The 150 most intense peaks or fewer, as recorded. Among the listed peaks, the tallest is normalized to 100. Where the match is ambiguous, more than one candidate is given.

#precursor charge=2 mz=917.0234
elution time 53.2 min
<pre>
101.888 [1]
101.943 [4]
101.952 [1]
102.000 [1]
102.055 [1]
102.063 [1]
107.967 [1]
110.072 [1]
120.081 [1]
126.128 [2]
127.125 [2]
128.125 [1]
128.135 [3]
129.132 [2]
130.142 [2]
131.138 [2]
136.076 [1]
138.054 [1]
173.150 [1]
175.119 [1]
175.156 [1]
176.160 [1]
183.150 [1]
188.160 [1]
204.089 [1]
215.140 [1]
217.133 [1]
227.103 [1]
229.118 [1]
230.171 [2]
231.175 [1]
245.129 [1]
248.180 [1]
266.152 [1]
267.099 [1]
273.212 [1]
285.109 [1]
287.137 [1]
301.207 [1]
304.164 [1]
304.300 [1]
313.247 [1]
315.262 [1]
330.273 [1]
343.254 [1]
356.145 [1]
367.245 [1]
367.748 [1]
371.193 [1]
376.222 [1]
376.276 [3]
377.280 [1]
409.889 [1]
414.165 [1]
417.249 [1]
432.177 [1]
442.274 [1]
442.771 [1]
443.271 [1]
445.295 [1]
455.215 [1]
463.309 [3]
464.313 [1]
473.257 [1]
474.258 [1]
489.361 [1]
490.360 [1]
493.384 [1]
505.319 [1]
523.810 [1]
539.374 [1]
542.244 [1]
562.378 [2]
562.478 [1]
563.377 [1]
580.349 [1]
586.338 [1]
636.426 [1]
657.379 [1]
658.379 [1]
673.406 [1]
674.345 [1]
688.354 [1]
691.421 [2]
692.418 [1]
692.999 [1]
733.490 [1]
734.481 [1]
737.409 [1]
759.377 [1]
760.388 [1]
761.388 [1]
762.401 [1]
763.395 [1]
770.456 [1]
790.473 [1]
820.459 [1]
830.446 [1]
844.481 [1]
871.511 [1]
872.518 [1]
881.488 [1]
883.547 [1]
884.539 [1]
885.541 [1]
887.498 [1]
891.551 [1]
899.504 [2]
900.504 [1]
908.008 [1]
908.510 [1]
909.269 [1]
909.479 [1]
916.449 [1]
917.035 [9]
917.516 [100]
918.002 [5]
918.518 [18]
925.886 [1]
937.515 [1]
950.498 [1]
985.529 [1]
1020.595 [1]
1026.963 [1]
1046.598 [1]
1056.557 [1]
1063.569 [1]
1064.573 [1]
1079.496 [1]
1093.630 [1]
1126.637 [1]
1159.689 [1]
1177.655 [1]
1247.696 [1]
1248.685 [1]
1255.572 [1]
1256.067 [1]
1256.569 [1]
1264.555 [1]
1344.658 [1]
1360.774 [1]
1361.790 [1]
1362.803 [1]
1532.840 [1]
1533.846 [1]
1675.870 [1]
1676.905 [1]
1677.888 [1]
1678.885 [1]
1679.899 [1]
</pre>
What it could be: {"[+229.1629]-AGDIALLYLQEIER": "firm"}
Modified residues: a TMT 6/10/11-plex tag on the N-terminus
Theoretical neutral mass: 1832.0247 Da
Share of listed intensity explained: 13%
Bonds covered: 11 of 13
Order taken from the database: G2-D3, Q10-E11
Explained peaks: immonium E at 102.06, reporter ion at 126.13, reporter ion at 127.13, reporter ion at 128.13, reporter ion at 128.14, reporter ion at 129.13, reporter ion at 130.14, reporter ion at 131.14, immonium Y at 136.08, y1 at 175.12, whole tag at 230.17, whole tag iso1 at 231.18, a1 at 273.21, y2-NH3 at 287.14, b1 at 301.21, y2 at 304.16, y3 at 417.25, b3 at 473.26, b3 iso1 at 474.26, b4 at 586.34, b5 at 657.38, b5 iso1 at 658.38, y5 at 674.35, b6 at 770.46, b7 at 883.55, precursor-H2O^2+ at 908.01, precursor-H2O^2+ iso1 at 908.51, y7 at 950.50, b8 at 1046.60, y8 at 1063.57, y8 iso1 at 1064.57, b9 at 1159.69, y10 at 1247.70, y11 at 1360.77, y13 at 1532.84, y13 iso1 at 1533.85

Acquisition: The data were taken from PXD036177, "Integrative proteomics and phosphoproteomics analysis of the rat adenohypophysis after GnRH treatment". organism=Rattus norvegicus. Recorded for this sample: material: adenohypophysis; multiplexed conditions: negative control and GnRH (gonadorelin) treated. Digestion enzyme: trypsin. Which instrument and fragmentation? Q Exactive HF and HCD.